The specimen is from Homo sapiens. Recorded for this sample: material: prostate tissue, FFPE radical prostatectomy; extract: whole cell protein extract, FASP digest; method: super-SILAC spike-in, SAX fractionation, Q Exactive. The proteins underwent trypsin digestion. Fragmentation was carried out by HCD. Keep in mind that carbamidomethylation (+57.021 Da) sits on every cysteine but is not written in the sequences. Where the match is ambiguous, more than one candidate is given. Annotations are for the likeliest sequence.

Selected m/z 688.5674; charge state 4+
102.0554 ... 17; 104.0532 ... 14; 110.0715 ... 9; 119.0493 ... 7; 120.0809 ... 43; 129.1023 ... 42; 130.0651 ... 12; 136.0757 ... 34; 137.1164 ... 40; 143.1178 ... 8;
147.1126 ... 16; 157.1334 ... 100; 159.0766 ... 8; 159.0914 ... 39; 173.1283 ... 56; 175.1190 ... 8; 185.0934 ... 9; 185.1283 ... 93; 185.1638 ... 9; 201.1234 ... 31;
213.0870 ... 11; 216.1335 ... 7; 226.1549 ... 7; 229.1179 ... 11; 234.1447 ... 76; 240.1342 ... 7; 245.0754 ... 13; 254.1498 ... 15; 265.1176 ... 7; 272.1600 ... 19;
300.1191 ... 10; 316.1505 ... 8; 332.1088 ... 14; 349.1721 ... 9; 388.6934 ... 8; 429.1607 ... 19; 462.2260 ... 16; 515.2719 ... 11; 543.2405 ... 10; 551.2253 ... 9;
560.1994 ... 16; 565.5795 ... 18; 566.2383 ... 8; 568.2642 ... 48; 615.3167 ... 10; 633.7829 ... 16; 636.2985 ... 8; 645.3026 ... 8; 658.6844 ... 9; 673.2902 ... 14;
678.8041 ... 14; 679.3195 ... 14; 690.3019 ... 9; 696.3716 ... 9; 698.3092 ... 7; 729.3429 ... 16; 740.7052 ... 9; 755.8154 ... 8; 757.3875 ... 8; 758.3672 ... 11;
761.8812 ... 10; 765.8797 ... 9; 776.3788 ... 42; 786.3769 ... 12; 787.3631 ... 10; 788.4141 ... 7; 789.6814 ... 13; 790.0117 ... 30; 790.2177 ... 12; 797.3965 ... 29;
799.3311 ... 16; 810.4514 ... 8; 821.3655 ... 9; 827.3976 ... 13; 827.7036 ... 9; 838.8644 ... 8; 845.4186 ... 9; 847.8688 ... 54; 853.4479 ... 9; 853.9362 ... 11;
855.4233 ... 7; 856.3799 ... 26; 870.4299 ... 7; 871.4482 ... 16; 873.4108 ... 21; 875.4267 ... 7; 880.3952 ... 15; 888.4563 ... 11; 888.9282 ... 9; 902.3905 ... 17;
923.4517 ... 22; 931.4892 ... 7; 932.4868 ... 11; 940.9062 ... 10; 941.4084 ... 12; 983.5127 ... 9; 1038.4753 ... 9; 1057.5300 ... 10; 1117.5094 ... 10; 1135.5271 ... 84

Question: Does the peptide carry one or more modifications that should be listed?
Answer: No modifications to list.

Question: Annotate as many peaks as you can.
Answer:
y1 +K 147.1126
y2 +S 234.1447
y3 +D 349.1721
y5 +SD 551.2253
y6 +K 679.3195
y7 +P 776.3788
y7^2 388.6934
y8 +F 923.4517
y8^2 462.2260
y9 +D 1038.4753
y10 +P 1135.5271
y10^2 568.2642
y11^2 +M 633.7829
y12^2 +E 698.3092
y13^2 +D 755.8154
y14^2 +S 799.3311
y15^2 +P 847.8688
y15^3 565.5795
y16^2 +W 940.9062
y20^3 789.6814
y22^3 +SI 856.3799
b2 +LA 185.1283
b3 +S 272.1600
b8 871.4482
b9 +W 1057.5300
y1-18 129.1023
y2-18 216.1335
y7-18 758.3672
y10-18 1117.5094
y15-18^2 838.8644
b3-18 254.1498
b8-18 853.4479
a2 157.1334
int. AS 159.0766
int. SI-28 173.1283
int. PS 185.0934
int. SI 201.1234
int. PD 213.0870
int. PK 226.1549
int. ID 229.1179
int. DE 245.0754
int. PSD 300.1191
int. SID 316.1505
int. SDE 332.1088
int. PSDE 429.1607
int. PKSDD 543.2405
int. PSDEM 560.1994
Imm-E 102.0554
Imm-M 104.0532
Imm-F 120.0809
Imm-W 159.0914
y20^3+i 790.0117
y16^2+i 941.4084

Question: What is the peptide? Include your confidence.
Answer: LASIDEKNWPSDEMPDFPKSDDSK, probability 99%

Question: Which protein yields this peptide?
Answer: Rho GTPase-activating protein 1 (ARHGAP1, Q07960), residues 25 to 48.